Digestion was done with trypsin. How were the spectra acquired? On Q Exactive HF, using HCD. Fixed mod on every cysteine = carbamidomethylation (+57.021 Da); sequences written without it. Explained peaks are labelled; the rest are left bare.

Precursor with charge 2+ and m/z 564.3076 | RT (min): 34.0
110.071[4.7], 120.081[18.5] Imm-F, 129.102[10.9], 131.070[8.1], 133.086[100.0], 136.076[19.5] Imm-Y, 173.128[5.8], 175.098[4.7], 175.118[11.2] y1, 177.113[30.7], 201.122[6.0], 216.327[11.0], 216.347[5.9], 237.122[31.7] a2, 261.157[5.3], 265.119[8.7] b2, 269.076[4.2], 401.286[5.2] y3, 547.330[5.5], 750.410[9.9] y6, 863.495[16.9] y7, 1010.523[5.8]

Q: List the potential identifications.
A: TYISFDIIR 99%

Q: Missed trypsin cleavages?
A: No missed sites.